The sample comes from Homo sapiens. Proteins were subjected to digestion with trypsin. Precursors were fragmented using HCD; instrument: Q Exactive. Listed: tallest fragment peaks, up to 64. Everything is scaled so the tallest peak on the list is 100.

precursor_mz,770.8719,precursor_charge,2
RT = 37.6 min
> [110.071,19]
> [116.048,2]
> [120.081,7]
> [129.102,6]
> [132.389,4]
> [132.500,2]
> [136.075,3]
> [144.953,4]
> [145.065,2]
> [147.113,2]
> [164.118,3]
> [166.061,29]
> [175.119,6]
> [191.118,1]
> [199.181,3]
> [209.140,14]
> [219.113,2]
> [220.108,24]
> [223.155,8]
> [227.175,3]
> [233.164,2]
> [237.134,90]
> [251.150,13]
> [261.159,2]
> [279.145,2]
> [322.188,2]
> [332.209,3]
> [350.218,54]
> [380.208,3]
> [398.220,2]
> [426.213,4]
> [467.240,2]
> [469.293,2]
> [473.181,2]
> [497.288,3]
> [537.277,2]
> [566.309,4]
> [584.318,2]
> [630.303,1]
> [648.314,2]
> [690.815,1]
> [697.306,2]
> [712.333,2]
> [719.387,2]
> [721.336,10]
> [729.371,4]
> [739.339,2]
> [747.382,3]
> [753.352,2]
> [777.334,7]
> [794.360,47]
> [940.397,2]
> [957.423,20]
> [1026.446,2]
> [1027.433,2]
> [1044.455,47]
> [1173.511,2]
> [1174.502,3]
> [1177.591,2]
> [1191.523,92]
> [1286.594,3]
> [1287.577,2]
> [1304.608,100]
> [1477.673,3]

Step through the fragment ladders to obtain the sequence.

The precursor at m/z 770.8719 with charge 2+ has a neutral mass of 1539.729 Da.

y ladder from the C-terminus, baseline water + proton = 19.018:
y1 175.119: +156.101 = R
y2 322.188: +147.069 = F
y4 537.277: +215.089 = tentatively N + T, or Q + S, order unknown
y5 697.306: +160.029 = C(+57.02)
y6 794.360: +97.054 = P
y7 957.423: +163.063 = Y
y8 1044.455: +87.032 = S
y9 1191.523: +147.068 = F
y10 1304.608: +113.085 = L/I
MH+ exceeds the last y ion by 236.13, corresponding to tentatively H + V, order unknown

b series read N-terminus first; origin at a proton (1.007):
b2 237.134: +236.127 = tentatively H + V, order unknown
b3 350.218: +113.084 = L/I
b4 497.288: +147.070 = F
b5 584.318: +87.030 = S
b6 747.382: +163.064 = Y

Sequence with mass gaps: (236.127 Da)LFSYPC(cam)(215.089 Da)FR. L is written for L/I.

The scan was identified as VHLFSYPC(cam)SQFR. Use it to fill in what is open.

236.127: VH, 236.127 by calculation
215.089: SQ, 215.091 by calculation
Whole peptide: calculated 1539.729 Da, measured 1539.729.

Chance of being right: 99%
Ions assigned:
imm(H): 110.071
imm(F): 120.081
imm(Y): 136.075
y1: 175.119
a2: 209.140
internal-HL-CO: 223.155
internal-LF-CO: 233.164
b2: 237.134
internal-HL: 251.150
internal-LF: 261.159
y2: 322.188
b3-H2O: 332.209
b3: 350.218
internal-HLF: 398.220
a4: 469.293
internal-PC(cam)SQ: 473.181
b4: 497.288
y4: 537.277
b5-H2O: 566.309
b5: 584.318
y5: 697.306
y11-H2O 2+: 712.333
a6: 719.387
y11 2+: 721.336
b6-H2O: 729.371
b6: 747.382
y6-NH3: 777.334
y6: 794.360
y7-NH3: 940.397
y7: 957.423
y8-H2O: 1026.446
y8-NH3: 1027.433
y8: 1044.455
y9-H2O: 1173.511
y9-NH3: 1174.502
y9: 1191.523
y10-H2O: 1286.594
y10-NH3: 1287.577
y10: 1304.608